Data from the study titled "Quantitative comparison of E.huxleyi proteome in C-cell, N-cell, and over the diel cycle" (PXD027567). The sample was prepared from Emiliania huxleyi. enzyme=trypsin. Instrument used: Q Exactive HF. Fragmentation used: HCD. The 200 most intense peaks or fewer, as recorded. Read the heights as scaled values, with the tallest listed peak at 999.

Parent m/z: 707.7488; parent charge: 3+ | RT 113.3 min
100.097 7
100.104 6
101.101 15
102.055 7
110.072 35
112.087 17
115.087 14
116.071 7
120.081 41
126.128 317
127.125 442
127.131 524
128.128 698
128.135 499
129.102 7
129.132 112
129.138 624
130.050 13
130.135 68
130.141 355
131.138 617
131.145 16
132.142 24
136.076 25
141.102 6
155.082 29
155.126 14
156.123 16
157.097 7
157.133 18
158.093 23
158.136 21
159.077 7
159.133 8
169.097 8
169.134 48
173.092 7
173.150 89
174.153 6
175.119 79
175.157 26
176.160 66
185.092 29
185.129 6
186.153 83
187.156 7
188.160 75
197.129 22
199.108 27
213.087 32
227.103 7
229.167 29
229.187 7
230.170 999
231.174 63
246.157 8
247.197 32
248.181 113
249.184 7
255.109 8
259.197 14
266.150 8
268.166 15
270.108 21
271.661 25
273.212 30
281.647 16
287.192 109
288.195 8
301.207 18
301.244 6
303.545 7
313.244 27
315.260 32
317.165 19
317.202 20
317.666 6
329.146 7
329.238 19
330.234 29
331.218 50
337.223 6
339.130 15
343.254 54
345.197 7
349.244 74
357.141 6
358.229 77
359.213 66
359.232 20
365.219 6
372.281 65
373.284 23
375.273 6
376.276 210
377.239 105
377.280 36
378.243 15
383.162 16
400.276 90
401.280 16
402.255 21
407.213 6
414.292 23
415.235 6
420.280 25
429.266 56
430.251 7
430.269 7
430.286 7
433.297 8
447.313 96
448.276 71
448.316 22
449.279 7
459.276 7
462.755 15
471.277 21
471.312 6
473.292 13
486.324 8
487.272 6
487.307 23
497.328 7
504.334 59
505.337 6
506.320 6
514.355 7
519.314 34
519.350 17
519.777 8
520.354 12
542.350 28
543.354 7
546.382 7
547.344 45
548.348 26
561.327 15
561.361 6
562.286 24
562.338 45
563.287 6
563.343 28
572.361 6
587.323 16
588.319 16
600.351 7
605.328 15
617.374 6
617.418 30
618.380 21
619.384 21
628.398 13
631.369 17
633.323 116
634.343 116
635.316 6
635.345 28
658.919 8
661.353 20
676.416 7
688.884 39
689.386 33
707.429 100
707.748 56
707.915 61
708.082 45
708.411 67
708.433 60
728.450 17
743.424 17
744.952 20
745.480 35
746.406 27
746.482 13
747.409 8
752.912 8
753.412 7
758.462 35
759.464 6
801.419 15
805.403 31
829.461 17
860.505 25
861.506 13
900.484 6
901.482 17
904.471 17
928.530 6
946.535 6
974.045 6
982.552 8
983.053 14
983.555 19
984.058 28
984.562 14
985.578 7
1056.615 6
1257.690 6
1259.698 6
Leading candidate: (tmt)-FAADGNVK(tmt)DQIQK(tmt), firm, 99%
Modified residues: a TMT 6/10/11-plex tag on the N-terminus, a TMT 6/10/11-plex tag on K8 and a TMT 6/10/11-plex tag on K13; Theoretical neutral mass: 2120.2198 Da; Precursor error: +2.2 ppm; Matched intensity: 66%; Bonds covered: 11 of 12; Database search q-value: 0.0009; Measured neutral mass: 2120.225 Da
Peak assignments:
376.276  y1 +K(tmt)
504.334  y2 +Q
617.418  y3 +I
745.480  y4 +Q
860.505  y5 +D
658.919  y7²⁺ +VK(tmt)
377.239  b1 +(tmt)-F
448.276  b2 +A
519.314  b3 +A
634.343  b4 +D
805.403  b6 +GN
904.471  b7 +V
631.369  b8²⁺ +K(tmt)
688.884  b9²⁺ +D
752.912  b10²⁺ +Q
486.324  y2-H2O
487.307  y2-NH3
728.450  y4-NH3
349.244  a1
420.280  a2
707.748  p³⁺
572.361  internal-VK(tmt)D
628.398  internal-GNVK(tmt)
120.081  imm F
230.170  intact tag
126.128  reporter ion
127.125  reporter ion
127.131  reporter ion
128.128  reporter ion
128.135  reporter ion
129.132  reporter ion
129.138  reporter ion
130.135  reporter ion
130.141  reporter ion
131.138  reporter ion
131.145  reporter ion
132.142  reporter ion 13C
231.174  intact tag 13C
377.280  y1 13C
378.243  b1 13C
449.279  b2 13C
505.337  y2 13C
635.345  b4 13C
689.386  b9²⁺ 13C
708.082  p³⁺ 13C
708.411  p³⁺ 13C2
746.482  y4 13C
753.412  b10²⁺ 13C
861.506  y5 13C